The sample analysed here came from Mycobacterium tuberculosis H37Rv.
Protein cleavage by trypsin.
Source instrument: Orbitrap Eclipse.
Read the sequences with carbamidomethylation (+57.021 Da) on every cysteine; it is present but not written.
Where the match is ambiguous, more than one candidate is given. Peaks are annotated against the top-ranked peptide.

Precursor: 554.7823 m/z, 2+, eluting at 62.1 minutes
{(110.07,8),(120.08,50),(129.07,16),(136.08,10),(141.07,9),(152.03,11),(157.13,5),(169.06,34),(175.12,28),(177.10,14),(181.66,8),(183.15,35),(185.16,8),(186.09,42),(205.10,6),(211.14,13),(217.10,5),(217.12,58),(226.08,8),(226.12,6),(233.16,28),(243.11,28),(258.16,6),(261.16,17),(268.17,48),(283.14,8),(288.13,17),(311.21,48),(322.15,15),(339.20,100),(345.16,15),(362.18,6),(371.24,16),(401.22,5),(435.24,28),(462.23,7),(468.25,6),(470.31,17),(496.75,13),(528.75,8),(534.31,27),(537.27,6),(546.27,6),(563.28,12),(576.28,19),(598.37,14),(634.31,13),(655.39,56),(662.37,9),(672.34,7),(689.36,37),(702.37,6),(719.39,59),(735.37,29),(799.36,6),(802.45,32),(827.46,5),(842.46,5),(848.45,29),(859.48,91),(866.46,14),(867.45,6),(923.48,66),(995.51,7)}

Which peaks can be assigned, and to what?
- 175.12: y1 +R
- 322.15: y2 +M[Oxidation]
- 435.24: y3 +L
- 534.31: y4 +V
- 662.37: y5 +Q
- 719.39: y6 +G
- 866.46: y7 +F
- 923.48: y8 +G
- 186.09: b2 +GQ
- 243.11: b3 +G
- 258.16: y2-CH4SO
- 371.24: y3-CH4SO
- 470.31: y4-CH4SO
- 598.37: y5-CH4SO
- 655.39: y6-CH4SO
- 702.37: y6-NH3
- 802.45: y7-CH4SO
- 859.48: y8-CH4SO
- 169.06: b2-NH3
- 226.08: b3-NH3
- 546.27: parent-NH3^2
- 120.08: Imm-F

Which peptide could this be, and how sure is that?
{"GQGFGQVLM[Oxidation]R": "confident"}
Probably co-isolated: IFLTASAETR [z=2] - b2 261.16, y5 563.28, y6 634.31, y7 735.37, y8 848.45, y9 995.51